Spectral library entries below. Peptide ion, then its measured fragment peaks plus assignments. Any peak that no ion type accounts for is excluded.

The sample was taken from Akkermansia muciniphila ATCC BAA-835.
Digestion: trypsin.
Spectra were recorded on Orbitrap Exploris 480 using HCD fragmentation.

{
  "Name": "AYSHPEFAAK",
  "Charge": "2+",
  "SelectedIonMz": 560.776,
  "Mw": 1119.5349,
  "x": [101.107,110.071,129.102,130.086,136.076,147.113,201.123,207.112,218.149,235.109,271.176,272.161,289.190,400.210,436.255,441.190,443.726,445.209,459.199,516.251,551.775,565.299,662.350,799.407,832.355,886.438,903.404,974.449],
  "intensity": [9,41,100,28,23,40,36,46,10,10,57,59,8,15,15,10,29,11,12,12,21,8,98,12,9,24,18,20],
  "assignment": ["Imm-K","Imm-H","y1-H2O","y1-NH3","Imm-Y","y1","y2-NH3","a2","y2","b2","y3-H2O","y3-NH3","y3","y7²⁺","y4","b4-H2O","y8²⁺","int(PEFA)","b4","y9-H2O²⁺","prec-H2O²⁺","y5","y6","y7","b7","y8","b8","b9"]
}
How sure: very high, 99%

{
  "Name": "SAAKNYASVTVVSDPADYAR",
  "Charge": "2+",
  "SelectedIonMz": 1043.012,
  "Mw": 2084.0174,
  "x": [159.076,175.119,200.139,230.114,278.114,349.151,358.208,409.219,454.242,455.225,472.252,477.244,607.319,618.289,635.314,689.326,692.335,706.351,793.382,807.357,874.444,875.431,892.454,894.395,928.466,963.990,975.484,993.467,1034.509,1074.557,1092.540,1191.640,1193.580,1292.646,1379.682,1393.698,1450.718,1613.784],
  "intensity": [4,6,17,3,3,3,8,21,7,7,18,4,5,6,19,5,100,14,6,6,4,4,13,25,8,4,3,34,19,5,20,6,45,15,28,11,23,12],
  "assignment": ["b2","y1","int(AK)","b3","int(NY)","int(NYA)","b4","y3","b5-H2O","b5-NH3","b5","int(AKNY)","a6","b6-NH3","b6","b7-NH3","y6","b7","b8","y7","b9-H2O","b9-NH3","b9","y8","y17²⁺","y18²⁺","b10-H2O","y9","prec-NH3²⁺","b11-H2O","y10","b12","y11","y12","y13","b14","y14","y15"]
}
How sure: very high, 99%